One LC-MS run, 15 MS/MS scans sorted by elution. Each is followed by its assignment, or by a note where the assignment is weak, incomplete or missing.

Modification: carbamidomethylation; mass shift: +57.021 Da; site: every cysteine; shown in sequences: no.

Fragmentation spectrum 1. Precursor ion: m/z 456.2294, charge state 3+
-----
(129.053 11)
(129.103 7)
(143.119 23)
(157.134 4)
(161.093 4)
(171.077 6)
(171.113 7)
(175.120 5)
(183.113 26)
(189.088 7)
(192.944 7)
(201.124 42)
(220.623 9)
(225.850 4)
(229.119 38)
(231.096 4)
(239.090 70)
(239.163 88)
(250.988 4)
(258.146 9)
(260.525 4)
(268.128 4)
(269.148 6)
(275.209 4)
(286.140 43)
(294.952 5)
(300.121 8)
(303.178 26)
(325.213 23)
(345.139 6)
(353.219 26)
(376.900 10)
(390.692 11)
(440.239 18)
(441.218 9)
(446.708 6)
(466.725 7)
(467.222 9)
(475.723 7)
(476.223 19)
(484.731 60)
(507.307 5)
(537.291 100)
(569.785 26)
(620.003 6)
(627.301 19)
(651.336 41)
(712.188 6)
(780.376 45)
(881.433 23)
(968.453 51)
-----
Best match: LDGLSTENPHGAR (high)
Formula: C56H91N19O21
Calculated mass: 1365.6637 Da
Share of listed intensity explained: 66%
Protein: Tetratricopeptide repeat protein 4 (TTC4, O95801)
Location: 253-265
Stretches of unproven order: G11-A12
Peak assignments:
175.120  y1
303.178  y3
440.239  y4
220.623  y4 2+
537.291  y5
269.148  y5 2+
651.336  y6
780.376  y7
390.692  y7 2+
881.433  y8
441.218  y8 2+
968.453  y9
484.731  y9 2+
569.785  y11 2+
627.301  y12 2+
229.119  b2
286.140  b3
475.723  y9-H2O 2+
476.223  y9-NH3 2+
268.128  b3-H2O
201.124  a2
258.146  a3
143.119  internal-GL-CO
161.093  internal-ST-CO
171.077  internal-ST-H2O
171.113  internal-GL
189.088  internal-ST
345.139  internal-TEN

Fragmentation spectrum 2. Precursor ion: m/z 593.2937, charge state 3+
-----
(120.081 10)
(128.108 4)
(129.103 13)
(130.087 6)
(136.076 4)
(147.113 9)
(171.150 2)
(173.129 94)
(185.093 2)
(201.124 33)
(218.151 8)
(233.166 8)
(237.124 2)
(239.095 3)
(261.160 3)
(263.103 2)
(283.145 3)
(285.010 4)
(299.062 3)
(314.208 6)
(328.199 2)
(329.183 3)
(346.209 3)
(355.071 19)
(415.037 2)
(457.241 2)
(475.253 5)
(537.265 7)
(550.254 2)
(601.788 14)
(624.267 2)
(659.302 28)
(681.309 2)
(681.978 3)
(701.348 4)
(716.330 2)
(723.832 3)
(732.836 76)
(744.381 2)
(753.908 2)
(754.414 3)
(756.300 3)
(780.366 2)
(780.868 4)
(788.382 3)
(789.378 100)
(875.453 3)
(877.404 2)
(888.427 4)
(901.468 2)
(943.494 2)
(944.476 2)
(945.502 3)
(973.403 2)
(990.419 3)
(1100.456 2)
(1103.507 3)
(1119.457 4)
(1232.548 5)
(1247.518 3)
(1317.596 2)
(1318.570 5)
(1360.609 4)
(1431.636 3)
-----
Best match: SIIFDEERSPEEQAK (high)
Formula: C76H120N20O29
Calculated mass: 1776.8530 Da
Share of listed intensity explained: 80%
Protein: Tetratricopeptide repeat protein 4 (TTC4, O95801)
Location: 66-80
Stretches of unproven order: S1-I2, P10-E11
Peak assignments:
147.113  y1
218.151  y2
346.209  y3
475.253  y4
701.348  y6
788.382  y7
944.476  y8
537.265  y9 2+
601.788  y10 2+
1317.596  y11
659.302  y11 2+
732.836  y12 2+
789.378  y13 2+
201.124  b2
314.208  b3
780.868  b13 2+
129.103  y1-H2O
130.087  y1-NH3
328.199  y3-H2O
329.183  y3-NH3
457.241  y4-H2O
723.832  y12-H2O 2+
780.366  y13-H2O 2+
173.129  a2
185.093  internal-SP
233.166  internal-IF-CO
261.160  internal-IF
263.103  internal-FD
120.081  imm F

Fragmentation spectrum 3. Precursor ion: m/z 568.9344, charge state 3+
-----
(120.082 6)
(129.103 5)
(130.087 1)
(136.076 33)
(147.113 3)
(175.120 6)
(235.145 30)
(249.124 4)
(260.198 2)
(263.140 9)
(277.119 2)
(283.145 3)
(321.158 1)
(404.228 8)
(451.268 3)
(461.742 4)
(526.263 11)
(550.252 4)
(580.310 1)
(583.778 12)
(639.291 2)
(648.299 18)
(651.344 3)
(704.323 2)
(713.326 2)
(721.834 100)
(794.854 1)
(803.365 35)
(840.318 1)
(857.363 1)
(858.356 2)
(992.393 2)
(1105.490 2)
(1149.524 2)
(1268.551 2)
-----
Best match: VYFEDEDRAELYR (high)
Formula: C76H109N19O26
Calculated mass: 1703.7791 Da
Share of listed intensity explained: 91%
Protein: Tetratricopeptide repeat protein 4 (TTC4, O95801)
Location: 327-339
Stretches of unproven order: L11-Y12
Peak assignments:
175.120  y1
451.268  y3
580.310  y4
651.344  y5
404.228  y6 2+
461.742  y7 2+
526.263  y8 2+
583.778  y9 2+
648.299  y10 2+
721.834  y11 2+
803.365  y12 2+
263.140  b2
321.158  y2-NH3
1149.524  y9-NH3
639.291  y10-H2O 2+
713.326  y11-NH3 2+
794.854  y12-NH3 2+
235.145  a2
249.124  internal-FE-CO
277.119  internal-FE
120.082  imm F
136.076  imm Y

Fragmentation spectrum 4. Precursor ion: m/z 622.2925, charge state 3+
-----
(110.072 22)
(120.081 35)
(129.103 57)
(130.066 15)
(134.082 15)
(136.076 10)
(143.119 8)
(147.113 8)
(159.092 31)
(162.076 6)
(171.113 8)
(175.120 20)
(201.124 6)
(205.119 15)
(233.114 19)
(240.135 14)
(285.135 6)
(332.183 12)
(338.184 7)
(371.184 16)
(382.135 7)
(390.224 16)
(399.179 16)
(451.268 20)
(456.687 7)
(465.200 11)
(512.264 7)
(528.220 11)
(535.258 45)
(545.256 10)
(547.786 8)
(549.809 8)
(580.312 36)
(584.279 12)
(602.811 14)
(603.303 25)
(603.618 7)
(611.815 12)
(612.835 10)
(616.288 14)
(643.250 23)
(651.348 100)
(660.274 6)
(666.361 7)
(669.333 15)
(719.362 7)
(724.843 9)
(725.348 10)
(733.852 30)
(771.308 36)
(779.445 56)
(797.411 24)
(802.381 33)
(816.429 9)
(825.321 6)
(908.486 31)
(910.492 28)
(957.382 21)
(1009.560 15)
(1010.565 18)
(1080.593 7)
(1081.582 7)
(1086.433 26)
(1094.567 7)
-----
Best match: GGFHEDQWEKEFEKV (high)
Formula: C85H117N21O27
Calculated mass: 1863.8428 Da
Share of listed intensity explained: 58%
Protein: Tetratricopeptide repeat protein 4 (TTC4, O95801)
Location: 28-42
Stretches of unproven order: E11-V15
Peak assignments:
651.348  y5
779.445  y6
390.224  y6 2+
908.486  y7
1094.567  y8
547.786  y8 2+
611.815  y9 2+
669.333  y10 2+
733.852  y11 2+
802.381  y12 2+
535.258  y12 3+
584.279  y13 3+
399.179  b4
528.220  b5
643.250  b6
771.308  b7
957.382  b8
1086.433  b9
602.811  y9-H2O 2+
603.303  y9-NH3 2+
724.843  y11-H2O 2+
725.348  y11-NH3 2+
371.184  a4
616.288  p-H2O 3+
110.072  imm H
120.081  imm F
159.092  imm W

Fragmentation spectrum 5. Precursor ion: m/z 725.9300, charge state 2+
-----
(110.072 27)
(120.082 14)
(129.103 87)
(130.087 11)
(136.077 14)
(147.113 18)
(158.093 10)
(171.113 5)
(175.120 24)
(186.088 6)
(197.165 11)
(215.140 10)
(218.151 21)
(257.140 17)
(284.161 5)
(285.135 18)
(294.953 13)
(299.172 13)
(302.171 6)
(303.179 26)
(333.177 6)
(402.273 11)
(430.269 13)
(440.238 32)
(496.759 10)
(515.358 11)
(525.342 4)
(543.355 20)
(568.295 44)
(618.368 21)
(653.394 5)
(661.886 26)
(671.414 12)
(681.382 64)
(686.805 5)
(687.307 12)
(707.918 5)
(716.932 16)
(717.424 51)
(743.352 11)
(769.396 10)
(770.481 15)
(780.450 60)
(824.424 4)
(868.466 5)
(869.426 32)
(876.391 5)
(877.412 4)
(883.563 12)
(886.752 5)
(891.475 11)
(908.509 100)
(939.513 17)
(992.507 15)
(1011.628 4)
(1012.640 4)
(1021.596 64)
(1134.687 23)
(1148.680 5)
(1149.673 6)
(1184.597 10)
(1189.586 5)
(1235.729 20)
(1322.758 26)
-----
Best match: KSTLLQVLQHQR (high)
Formula: C63H111N21O18
Calculated mass: 1449.8416 Da
Share of listed intensity explained: 67%
Protein: Tetratricopeptide repeat protein 4 (TTC4, O95801)
Location: 343-354
Stretches of unproven order: none
Peak assignments:
175.120  y1
303.179  y2
440.238  y3
568.295  y4
681.382  y5
780.450  y6
908.509  y7
1021.596  y8
1134.687  y9
1235.729  y10
618.368  y10 2+
1322.758  y11
661.886  y11 2+
430.269  b4
543.355  b5
671.414  b6
770.481  b7
883.563  b8
1011.628  b9
1148.680  b10
158.093  y1-NH3
891.475  y7-NH3
299.172  b3-H2O
525.342  b5-H2O
653.394  b6-H2O
402.273  a4
515.358  a5
716.932  p-H2O 2+
717.424  p-NH3 2+
215.140  internal-TL
284.161  internal-STL-H2O
302.171  internal-STL
110.072  imm H
1012.640  b9 isotope

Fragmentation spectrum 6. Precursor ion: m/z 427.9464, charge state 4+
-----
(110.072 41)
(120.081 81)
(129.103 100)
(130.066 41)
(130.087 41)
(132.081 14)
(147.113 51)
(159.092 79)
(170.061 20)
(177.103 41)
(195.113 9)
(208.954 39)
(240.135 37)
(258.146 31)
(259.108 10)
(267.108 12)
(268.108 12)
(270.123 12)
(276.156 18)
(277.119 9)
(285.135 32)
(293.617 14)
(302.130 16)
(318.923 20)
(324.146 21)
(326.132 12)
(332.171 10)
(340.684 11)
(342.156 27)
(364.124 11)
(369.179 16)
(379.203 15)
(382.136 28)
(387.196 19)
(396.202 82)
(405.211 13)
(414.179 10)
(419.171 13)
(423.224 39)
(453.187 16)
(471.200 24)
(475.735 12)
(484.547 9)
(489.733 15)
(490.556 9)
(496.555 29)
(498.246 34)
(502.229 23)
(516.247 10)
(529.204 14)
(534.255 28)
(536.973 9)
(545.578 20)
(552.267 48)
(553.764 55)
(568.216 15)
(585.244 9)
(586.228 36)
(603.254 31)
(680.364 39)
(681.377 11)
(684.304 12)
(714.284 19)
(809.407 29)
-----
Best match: GFHEDQWEKEFEK (high)
Formula: C78H105N19O25
Calculated mass: 1707.7529 Da
Share of listed intensity explained: 73%
Protein: Tetratricopeptide repeat protein 4 (TTC4, O95801)
Location: 29-41
Stretches of unproven order: G1-F2
Peak assignments:
147.113  y1
276.156  y2
423.224  y3
552.267  y4
680.364  y5
340.684  y5 2+
809.407  y6
405.211  y6 2+
498.246  y7 2+
684.304  y10 2+
502.229  y11 3+
342.156  b3
471.200  b4
586.228  b5
293.617  b5 2+
714.284  b6
129.103  y1-H2O
130.087  y1-NH3
258.146  y2-H2O
534.255  y4-H2O
332.171  y5-NH3 2+
396.202  y6-H2O 2+
489.733  y7-NH3 2+
553.764  y8-NH3 2+
324.146  b3-H2O
453.187  b4-H2O
568.216  b5-H2O
177.103  a2
259.108  internal-EF-H2O
267.108  internal-HE
277.119  internal-EF
285.135  internal-FH
364.124  internal-HED-H2O
382.136  internal-HED
414.179  internal-FHE
529.204  internal-FHED
110.072  imm H
120.081  imm F
159.092  imm W

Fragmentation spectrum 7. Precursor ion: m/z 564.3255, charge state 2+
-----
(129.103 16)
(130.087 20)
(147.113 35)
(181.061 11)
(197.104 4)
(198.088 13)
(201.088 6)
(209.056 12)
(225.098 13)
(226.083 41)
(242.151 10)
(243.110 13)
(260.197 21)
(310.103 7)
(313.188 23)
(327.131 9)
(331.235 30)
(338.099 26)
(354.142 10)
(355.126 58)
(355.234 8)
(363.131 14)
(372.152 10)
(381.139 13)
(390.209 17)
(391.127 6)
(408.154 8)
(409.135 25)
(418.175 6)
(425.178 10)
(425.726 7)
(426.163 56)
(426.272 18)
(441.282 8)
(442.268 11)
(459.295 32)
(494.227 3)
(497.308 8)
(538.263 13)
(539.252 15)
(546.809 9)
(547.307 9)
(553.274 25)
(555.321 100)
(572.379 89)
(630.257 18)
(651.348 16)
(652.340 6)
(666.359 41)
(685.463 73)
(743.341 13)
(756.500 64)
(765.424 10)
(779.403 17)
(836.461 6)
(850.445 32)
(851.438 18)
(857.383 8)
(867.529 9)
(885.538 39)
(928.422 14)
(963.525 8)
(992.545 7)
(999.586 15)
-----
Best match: QNEALLQAIK (high)
Formula: C49H86N14O16
Calculated mass: 1126.6346 Da
Share of listed intensity explained: 72%
Protein: Tetratricopeptide repeat protein 4 (TTC4, O95801)
Location: 218-227
Stretches of unproven order: none
Peak assignments:
147.113  y1
260.197  y2
331.235  y3
459.295  y4
572.379  y5
685.463  y6
756.500  y7
885.538  y8
999.586  y9
243.110  b2
372.152  b3
129.103  y1-H2O
130.087  y1-NH3
441.282  y4-H2O
442.268  y4-NH3
867.529  y8-H2O
225.098  b2-H2O
226.083  b2-NH3
354.142  b3-H2O
355.126  b3-NH3
425.178  b4-H2O
426.163  b4-NH3
538.263  b5-H2O
539.252  b5-NH3
651.348  b6-H2O
779.403  b7-H2O
850.445  b8-H2O
963.525  b9-H2O
555.321  p-H2O 2+
201.088  internal-EA
242.151  internal-LQ
313.188  internal-LQA
355.234  internal-LLQ
426.272  internal-ALLQ

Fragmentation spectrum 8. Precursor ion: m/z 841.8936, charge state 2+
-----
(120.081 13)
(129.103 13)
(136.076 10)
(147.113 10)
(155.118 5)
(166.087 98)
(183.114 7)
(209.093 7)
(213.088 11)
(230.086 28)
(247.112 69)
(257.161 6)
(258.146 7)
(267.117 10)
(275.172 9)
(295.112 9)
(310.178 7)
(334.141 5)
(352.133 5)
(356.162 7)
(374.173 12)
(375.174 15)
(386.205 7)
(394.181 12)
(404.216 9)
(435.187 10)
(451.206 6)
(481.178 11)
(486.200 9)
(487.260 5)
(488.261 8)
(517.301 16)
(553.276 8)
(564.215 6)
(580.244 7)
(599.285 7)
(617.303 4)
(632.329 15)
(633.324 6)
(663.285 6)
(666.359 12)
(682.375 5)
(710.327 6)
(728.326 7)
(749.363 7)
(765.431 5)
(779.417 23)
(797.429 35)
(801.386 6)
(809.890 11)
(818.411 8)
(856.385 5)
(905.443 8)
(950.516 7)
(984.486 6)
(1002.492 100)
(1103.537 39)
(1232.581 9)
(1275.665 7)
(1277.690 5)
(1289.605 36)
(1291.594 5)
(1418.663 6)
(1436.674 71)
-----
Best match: VM[Oxidation]FGETPSWDLEQK (high)
Formula: C75H111N17O25S
Calculated mass: 1681.7658 Da
Share of listed intensity explained: 63%
Protein: Tetratricopeptide repeat protein 4 (TTC4, O95801)
Location: 306-319
Stretches of unproven order: V1-M2
Peak assignments:
147.113  y1
275.172  y2
404.216  y3
517.301  y4
632.329  y5
818.411  y6
905.443  y7
1002.492  y8
1103.537  y9
1232.581  y10
1289.605  y11
1436.674  y12
247.112  b2
394.181  b3
451.206  b4
580.244  b5
129.103  y1-H2O
257.161  y2-H2O
258.146  y2-NH3
386.205  y3-H2O
801.386  y6-NH3
984.486  y8-H2O
1418.663  y12-H2O
710.327  y12-NH3 2+
183.114  b2-CH4SO
663.285  b6-H2O
809.890  p-CH4SO 2+
267.117  internal-M[Oxidation]F-CO
295.112  internal-M[Oxidation]F
334.141  internal-FGE
352.133  internal-M[Oxidation]FG
435.187  internal-FGET
481.178  internal-M[Oxidation]FGE
486.200  internal-PSWD
599.285  internal-PSWDL
728.326  internal-PSWDLE
120.081  imm F

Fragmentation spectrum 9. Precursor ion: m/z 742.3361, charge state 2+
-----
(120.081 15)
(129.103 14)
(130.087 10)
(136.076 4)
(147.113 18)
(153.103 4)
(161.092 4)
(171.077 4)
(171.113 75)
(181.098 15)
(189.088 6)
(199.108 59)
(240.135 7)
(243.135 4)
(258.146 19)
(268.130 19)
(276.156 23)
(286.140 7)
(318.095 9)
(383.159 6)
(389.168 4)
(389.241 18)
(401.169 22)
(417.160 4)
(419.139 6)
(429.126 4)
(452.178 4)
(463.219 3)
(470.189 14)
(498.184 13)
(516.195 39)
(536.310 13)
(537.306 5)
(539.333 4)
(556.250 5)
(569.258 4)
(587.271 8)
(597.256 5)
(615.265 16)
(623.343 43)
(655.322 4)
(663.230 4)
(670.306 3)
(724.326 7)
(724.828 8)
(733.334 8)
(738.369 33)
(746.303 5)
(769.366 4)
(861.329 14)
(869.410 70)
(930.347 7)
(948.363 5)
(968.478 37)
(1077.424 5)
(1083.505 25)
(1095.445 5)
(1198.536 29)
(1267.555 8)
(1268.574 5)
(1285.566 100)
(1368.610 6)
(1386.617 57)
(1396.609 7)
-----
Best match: PTSDDVMDSFLEK (high)
Formula: C63H98N14O25S
Calculated mass: 1482.6548 Da
Share of listed intensity explained: 89%
Protein: Tetratricopeptide repeat protein 4 (TTC4, O95801)
Location: 8-20
Stretches of unproven order: none
Peak assignments:
147.113  y1
276.156  y2
389.241  y3
536.310  y4
623.343  y5
738.369  y6
869.410  y7
968.478  y8
1083.505  y9
1198.536  y10
1285.566  y11
1386.617  y12
199.108  b2
286.140  b3
401.169  b4
516.195  b5
615.265  b6
746.303  b7
861.329  b8
948.363  b9
129.103  y1-H2O
130.087  y1-NH3
1267.555  y11-H2O
1368.610  y12-H2O
181.098  b2-H2O
268.130  b3-H2O
383.159  b4-H2O
498.184  b5-H2O
597.256  b6-H2O
930.347  b9-H2O
1077.424  b10-H2O
171.113  a2
258.146  a3
587.271  a6
733.334  p-H2O 2+
161.092  internal-TS-CO
171.077  internal-TS-H2O
189.088  internal-TS
243.135  internal-LE
318.095  internal-SDD
419.139  internal-TSDD
463.219  internal-DSFL
120.081  imm F

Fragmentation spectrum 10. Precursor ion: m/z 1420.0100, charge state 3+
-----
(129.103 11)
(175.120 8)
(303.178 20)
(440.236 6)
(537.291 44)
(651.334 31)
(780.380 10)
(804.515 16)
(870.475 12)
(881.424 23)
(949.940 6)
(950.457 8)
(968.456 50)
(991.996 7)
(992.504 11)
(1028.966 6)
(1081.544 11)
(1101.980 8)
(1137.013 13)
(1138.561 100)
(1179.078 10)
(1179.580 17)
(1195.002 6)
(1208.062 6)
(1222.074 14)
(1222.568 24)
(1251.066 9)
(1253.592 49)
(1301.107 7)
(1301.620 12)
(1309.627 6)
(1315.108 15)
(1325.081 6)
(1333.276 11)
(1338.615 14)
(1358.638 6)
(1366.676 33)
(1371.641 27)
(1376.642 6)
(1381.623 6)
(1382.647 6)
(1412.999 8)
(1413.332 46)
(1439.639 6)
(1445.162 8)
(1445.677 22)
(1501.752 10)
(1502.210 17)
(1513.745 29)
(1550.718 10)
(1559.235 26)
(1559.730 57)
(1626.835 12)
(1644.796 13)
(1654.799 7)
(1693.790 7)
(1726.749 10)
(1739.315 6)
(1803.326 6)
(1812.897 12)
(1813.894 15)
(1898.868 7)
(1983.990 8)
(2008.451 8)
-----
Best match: [Carbamyl]-KARNIRLSEAACEDEDSASEGLGELFLDGLSTENPHGAR (high)
Formula: C175H281N55O67S
Calculated mass: 4256.9993 Da
Share of listed intensity explained: 51%
Protein: Tetratricopeptide repeat protein 4 (TTC4, O95801)
Location: 227-265
Stretches of unproven order: K1-A2, R3-E13, E15-D16, S17-E20, G21-L22, G23-E24, G37-A38
Peak assignments:
175.120  y1
303.178  y3
440.236  y4
537.291  y5
651.334  y6
780.380  y7
881.424  y8
968.456  y9
1081.544  y10
1138.561  y11
1253.592  y12
1366.676  y13
1513.745  y14
1626.835  y15
1812.897  y17
991.996  y19 2+
1179.078  y23 2+
1301.107  y25 2+
1358.638  y26 2+
2008.451  y37 2+
950.457  y9-H2O
992.504  y19 2+ isotope
1179.580  y23 2+ isotope
1813.894  y17 isotope

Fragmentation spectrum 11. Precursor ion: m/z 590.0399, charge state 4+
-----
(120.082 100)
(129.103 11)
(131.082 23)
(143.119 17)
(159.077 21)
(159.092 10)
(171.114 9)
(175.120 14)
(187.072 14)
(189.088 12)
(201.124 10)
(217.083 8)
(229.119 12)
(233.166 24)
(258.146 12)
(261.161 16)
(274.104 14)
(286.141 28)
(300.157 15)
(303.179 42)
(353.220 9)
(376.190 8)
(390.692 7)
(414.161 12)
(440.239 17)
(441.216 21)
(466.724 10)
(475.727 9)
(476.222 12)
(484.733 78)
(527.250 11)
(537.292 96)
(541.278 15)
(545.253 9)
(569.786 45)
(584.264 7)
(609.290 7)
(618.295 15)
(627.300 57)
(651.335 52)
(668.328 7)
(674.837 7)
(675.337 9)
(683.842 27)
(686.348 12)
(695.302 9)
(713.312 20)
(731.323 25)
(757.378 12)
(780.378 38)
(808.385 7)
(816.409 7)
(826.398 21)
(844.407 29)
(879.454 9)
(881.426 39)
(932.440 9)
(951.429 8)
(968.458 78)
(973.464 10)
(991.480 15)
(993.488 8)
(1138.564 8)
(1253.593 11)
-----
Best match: SASEGLGELFLDGLSTENPHGAR (high)
Formula: C100H157N29O37
Calculated mass: 2356.1295 Da
Share of listed intensity explained: 92%
Protein: Tetratricopeptide repeat protein 4 (TTC4, O95801)
Location: 243-265
Stretches of unproven order: S1-A2, S3-L6, G7-E8, G21-A22
Peak assignments:
175.120  y1
303.179  y3
440.239  y4
537.292  y5
651.335  y6
780.378  y7
390.692  y7 2+
881.426  y8
441.216  y8 2+
968.458  y9
484.733  y9 2+
541.278  y10 2+
1138.564  y11
569.786  y11 2+
1253.593  y12
627.300  y12 2+
683.842  y13 2+
757.378  y14 2+
159.077  b2
545.253  b6
731.323  b8
844.407  b9
991.480  b10
951.429  y9-NH3
475.727  y9-H2O 2+
476.222  y9-NH3 2+
618.295  y12-H2O 2+
674.837  y13-H2O 2+
414.161  b5-H2O
527.250  b6-H2O
584.264  b7-H2O
713.312  b8-H2O
826.398  b9-H2O
973.464  b10-H2O
131.082  a2
816.409  a9
143.119  internal-GL-CO
171.114  internal-GL
187.072  internal-EG
189.088  internal-ST
201.124  internal-LS
217.083  internal-SE
229.119  internal-LD
233.166  internal-LF-CO
258.146  internal-GLS
261.161  internal-LF
274.104  internal-SEG
286.141  internal-LDG
300.157  internal-EGL
376.190  internal-FLD
120.082  imm F
675.337  y13-H2O 2+ isotope

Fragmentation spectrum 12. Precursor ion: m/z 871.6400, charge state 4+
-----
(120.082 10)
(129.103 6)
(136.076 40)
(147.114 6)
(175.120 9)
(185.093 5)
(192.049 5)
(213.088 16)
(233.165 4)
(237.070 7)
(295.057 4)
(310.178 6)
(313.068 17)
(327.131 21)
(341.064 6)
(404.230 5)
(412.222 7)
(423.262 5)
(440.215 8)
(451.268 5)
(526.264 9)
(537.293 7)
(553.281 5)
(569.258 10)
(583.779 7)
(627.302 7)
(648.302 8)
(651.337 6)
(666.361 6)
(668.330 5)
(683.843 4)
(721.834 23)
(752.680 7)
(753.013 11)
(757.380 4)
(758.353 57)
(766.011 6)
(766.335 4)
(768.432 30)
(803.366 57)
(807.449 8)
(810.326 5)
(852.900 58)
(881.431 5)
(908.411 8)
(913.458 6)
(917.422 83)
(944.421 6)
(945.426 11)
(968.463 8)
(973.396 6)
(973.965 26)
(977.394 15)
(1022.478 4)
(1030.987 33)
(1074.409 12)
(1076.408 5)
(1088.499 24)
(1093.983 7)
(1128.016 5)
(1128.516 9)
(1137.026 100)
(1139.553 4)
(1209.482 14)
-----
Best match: SWDLEQ[Deamidated]KYCPDNLEVYFEDEDRAELYR (medium) / SWDLEQKYCPDNLEVYFEDEDRAELYR selected as M+1 (very low)
The extra dalton could be deamidation or an isotope peak.
Protein: Tetratricopeptide repeat protein 4 (TTC4, O95801)
Location: 313-339
Peak assignments (first sequence):
175.120  y1
451.268  y3
807.449  y6
404.230  y6 2+
526.264  y8 2+
583.779  y9 2+
648.302  y10 2+
721.834  y11 2+
803.366  y12 2+
852.900  y13 2+
917.422  y14 2+
973.965  y15 2+
1030.987  y16 2+
1088.499  y17 2+
1137.026  y18 2+
758.353  y18 3+
908.411  y14-H2O 2+
1022.478  y16-NH3 2+
1128.016  y18-H2O 2+
1128.516  y18-NH3 2+
185.093  internal-PD-CO
213.088  internal-PD
327.131  internal-PDN
440.215  internal-PDNL
569.258  internal-PDNLE
668.330  internal-PDNLEV
120.082  imm F
136.076  imm Y

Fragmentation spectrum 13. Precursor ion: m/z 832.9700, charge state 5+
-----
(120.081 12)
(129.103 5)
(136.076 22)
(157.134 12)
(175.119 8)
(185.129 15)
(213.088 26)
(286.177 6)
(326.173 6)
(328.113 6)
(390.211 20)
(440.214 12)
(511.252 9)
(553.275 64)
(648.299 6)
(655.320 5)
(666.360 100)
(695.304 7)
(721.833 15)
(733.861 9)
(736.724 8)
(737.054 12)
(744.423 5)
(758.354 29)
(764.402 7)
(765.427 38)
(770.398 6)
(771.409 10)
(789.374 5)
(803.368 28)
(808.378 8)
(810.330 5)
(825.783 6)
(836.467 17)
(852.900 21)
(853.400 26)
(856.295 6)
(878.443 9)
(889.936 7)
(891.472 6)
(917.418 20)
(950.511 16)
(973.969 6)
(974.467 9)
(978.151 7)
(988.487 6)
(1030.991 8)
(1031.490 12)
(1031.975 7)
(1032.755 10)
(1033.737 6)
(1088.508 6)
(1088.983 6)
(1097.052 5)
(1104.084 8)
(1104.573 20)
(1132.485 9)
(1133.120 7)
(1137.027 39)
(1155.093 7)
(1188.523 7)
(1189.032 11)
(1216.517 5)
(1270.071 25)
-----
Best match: M[Oxidation]FGETPSWDLEQKYCPDNLEVYFEDEDRAELYR (fairly high)
Formula: C184H262N44O63S2
Calculated mass: 4159.8092 Da
Share of listed intensity explained: 32%
Protein: Tetratricopeptide repeat protein 4 (TTC4, O95801)
Location: 307-339
Stretches of unproven order: M1-C15, E24-R28, A29-Y32
Peak assignments:
175.119  y1
326.173  y5 2+
648.299  y10 2+
721.833  y11 2+
803.368  y12 2+
852.900  y13 2+
917.418  y14 2+
973.969  y15 2+
1030.991  y16 2+
1088.508  y17 2+
1137.027  y18 2+
758.354  y18 3+
440.214  internal-PDNL
120.081  imm F
136.076  imm Y
853.400  y13 2+ isotope
974.467  y15 2+ isotope
1031.490  y16 2+ isotope

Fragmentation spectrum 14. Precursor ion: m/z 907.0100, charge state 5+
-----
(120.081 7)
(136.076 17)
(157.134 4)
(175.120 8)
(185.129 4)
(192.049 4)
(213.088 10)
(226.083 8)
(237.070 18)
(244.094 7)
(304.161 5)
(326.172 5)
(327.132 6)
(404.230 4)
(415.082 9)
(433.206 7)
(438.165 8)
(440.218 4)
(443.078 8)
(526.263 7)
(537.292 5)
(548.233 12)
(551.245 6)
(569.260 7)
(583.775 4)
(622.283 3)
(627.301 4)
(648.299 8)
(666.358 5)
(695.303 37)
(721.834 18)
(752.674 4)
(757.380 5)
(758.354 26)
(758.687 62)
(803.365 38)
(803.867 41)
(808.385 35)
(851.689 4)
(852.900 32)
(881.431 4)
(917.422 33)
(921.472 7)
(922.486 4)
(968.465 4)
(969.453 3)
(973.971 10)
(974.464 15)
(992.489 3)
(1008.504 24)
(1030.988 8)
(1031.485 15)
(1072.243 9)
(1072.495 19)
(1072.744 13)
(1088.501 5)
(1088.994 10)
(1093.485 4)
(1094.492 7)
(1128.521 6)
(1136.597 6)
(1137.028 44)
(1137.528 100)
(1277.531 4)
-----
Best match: [Carbamyl]-LMVMFGETPSWDLEQKYCPDNLEVYFEDEDRAELYR (fairly high)
Formula: C201H292N48O66S3
Calculated mass: 4530.0130 Da
Share of listed intensity explained: 61%
Protein: Tetratricopeptide repeat protein 4 (TTC4, O95801)
Location: 304-339
Stretches of unproven order: L1-K16, Y17-C18, R31-Y35
Peak assignments:
175.120  y1
404.230  y6 2+
922.486  y7
526.263  y8 2+
583.775  y9 2+
648.299  y10 2+
721.834  y11 2+
803.365  y12 2+
852.900  y13 2+
917.422  y14 2+
973.971  y15 2+
1030.988  y16 2+
1088.501  y17 2+
1137.028  y18 2+
758.354  y18 3+
968.465  b16 2+
1128.521  y18-NH3 2+
1031.485  b9-H2O
327.132  internal-PDN
440.218  internal-PDNL
569.260  internal-PDNLE
120.081  imm F
136.076  imm Y
758.687  y18 3+ isotope
803.867  y12 2+ isotope
1088.994  y17 2+ isotope
1137.528  y18 2+ isotope

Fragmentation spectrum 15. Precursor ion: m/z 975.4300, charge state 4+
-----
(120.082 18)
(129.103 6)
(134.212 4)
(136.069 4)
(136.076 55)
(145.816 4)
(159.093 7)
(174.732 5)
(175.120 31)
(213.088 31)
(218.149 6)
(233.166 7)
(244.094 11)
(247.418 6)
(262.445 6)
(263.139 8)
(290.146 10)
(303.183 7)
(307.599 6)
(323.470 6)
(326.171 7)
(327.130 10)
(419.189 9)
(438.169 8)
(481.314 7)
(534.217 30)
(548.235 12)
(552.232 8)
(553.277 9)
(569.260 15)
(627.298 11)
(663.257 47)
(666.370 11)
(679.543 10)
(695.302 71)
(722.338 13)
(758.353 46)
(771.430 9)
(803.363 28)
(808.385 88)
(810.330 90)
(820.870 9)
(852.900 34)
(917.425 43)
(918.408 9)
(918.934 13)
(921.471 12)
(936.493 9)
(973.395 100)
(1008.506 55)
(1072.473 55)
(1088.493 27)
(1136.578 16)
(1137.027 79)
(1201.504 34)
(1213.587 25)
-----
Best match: [Carbamyl]-LMVMFGETPSWDLEQKYCPDNLEVYFEDEDR (fairly high)
Formula: C172H248N40O58S3
Calculated mass: 3897.6848 Da
Share of listed intensity explained: 41%
Protein: Tetratricopeptide repeat protein 4 (TTC4, O95801)
Location: 304-334
Stretches of unproven order: L1-G6, E7-L22
Peak assignments:
175.120  y1
290.146  y2
419.189  y3
534.217  y4
663.257  y5
810.330  y6
973.395  y7
1072.473  y8
1201.504  y9
722.338  b6
129.103  a1
327.130  internal-PDN
569.260  internal-PDNLE
120.082  imm F
136.076  imm Y
159.093  imm W

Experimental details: The sample material stems from Homo sapiens. Method used for fragmentation: HCD.